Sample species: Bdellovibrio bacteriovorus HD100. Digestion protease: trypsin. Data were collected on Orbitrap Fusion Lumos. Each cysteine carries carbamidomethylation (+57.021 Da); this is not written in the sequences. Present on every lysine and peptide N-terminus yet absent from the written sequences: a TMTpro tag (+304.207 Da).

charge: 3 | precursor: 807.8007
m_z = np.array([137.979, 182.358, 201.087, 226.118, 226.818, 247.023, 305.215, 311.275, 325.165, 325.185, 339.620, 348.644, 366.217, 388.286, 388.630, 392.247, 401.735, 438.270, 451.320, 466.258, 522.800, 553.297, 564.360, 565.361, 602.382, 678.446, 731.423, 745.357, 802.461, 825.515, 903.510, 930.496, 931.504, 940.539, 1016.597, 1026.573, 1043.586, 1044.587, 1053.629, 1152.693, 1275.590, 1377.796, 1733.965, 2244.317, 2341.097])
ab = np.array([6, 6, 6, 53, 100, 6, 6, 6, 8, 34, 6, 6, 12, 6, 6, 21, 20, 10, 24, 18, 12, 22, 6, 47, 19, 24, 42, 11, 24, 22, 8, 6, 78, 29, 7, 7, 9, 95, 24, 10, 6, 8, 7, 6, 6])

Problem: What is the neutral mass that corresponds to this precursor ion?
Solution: 2420.380 Da, where the mass equals 3 times (m/z − 1.00728).

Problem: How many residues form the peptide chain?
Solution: Length: 16 residues.

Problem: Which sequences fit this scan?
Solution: SPLEAELPQVLDFLNK (99%)

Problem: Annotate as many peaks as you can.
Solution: 201.087 is int(EA); 226.118 is int(PQ); 305.215 is tag ion; 325.185 is int(PQV); 392.247 is b1; 438.270 is int(LPQV); 451.320 is y1; 553.297 is int(PQVLD); 565.361 is y2; 602.382 is b3; 678.446 is y3; 731.423 is b4; 802.461 is b5; 825.515 is y4; 903.510 is a6; 931.504 is b6; 940.539 is y5; 1016.597 is a7; 1026.573 is b7-H2O; 1044.587 is b7; 1053.629 is y6; 1152.693 is y7; 1377.796 is y9